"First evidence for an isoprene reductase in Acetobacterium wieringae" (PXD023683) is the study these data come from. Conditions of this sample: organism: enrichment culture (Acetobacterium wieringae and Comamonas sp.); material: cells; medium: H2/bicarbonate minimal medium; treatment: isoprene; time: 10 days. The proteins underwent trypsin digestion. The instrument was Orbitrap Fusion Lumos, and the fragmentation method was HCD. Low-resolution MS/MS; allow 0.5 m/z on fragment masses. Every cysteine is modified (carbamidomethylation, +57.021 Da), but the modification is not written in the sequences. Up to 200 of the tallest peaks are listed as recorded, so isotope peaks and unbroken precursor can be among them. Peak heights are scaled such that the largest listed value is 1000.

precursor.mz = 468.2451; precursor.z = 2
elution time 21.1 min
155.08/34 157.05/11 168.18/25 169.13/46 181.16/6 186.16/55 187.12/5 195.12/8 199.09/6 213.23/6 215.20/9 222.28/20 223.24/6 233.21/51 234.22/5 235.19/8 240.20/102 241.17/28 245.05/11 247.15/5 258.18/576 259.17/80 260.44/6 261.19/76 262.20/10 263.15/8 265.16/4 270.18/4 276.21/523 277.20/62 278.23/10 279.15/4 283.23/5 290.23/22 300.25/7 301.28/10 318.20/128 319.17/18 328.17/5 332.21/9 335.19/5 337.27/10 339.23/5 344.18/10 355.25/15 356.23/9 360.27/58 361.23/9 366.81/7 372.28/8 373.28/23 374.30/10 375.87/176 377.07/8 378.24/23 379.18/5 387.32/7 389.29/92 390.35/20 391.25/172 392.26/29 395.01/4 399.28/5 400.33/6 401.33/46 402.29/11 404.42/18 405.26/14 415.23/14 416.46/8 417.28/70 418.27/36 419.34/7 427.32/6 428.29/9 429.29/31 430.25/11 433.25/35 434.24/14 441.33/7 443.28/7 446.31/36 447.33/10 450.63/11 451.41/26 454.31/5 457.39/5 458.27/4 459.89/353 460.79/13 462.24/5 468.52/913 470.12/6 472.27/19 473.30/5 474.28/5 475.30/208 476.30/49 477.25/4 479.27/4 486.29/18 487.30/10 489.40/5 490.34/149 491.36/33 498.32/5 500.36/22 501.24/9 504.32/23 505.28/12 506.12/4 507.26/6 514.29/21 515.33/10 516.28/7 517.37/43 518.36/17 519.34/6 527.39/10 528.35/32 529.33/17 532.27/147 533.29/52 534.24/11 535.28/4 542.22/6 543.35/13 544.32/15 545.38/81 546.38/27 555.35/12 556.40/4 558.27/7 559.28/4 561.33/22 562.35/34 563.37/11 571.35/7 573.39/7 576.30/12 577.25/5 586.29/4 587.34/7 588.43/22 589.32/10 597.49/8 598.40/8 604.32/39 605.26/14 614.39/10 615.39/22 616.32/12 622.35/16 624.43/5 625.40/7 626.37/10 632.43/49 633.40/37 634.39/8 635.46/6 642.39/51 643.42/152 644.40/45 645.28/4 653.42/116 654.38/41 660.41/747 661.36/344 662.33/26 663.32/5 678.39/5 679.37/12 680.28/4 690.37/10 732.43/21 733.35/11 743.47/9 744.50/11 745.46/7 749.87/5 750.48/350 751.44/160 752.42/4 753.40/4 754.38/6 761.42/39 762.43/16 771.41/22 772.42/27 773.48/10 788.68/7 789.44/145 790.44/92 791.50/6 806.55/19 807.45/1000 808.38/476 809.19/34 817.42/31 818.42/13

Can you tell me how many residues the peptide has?
8 amino acid residues.

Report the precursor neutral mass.
934.476 Da; that is (m/z − 1.00728) times 2.

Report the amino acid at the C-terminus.
K (lysine).

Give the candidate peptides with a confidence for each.
KGPYVDEK
Conf.: confident, 99%

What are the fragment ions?
168.18 -> b2-18, 169.13 -> b2-17, 186.16 -> b2, 258.18 -> y2-18, 276.21 -> y2, 318.20 -> y5-18(2+), 373.28 -> y3-18, 375.87 -> y6(2+), 391.25 -> y3, 392.26 -> y3 iso1, 429.29 -> b4-17, 430.25 -> b4-17 iso1, 446.31 -> b4, 447.33 -> b4 iso1, 490.34 -> y4, 491.36 -> y4 iso1, 517.37 -> a5, 528.35 -> b5-17, 545.38 -> b5, 546.38 -> b5 iso1, 632.43 -> a6, 642.39 -> b6-18, 643.42 -> b6-17, 644.40 -> b6-17 iso1, 653.42 -> y5, 654.38 -> y5 iso1, 660.41 -> b6, 661.36 -> b6 iso1, 732.43 -> y6-18, 733.35 -> y6-18 iso1, 750.48 -> y6, 751.44 -> y6 iso1, 761.42 -> a7, 771.41 -> b7-18, 772.42 -> b7-17, 773.48 -> b7-17 iso1, 789.44 -> b7, 807.45 -> y7, 808.38 -> y7 iso1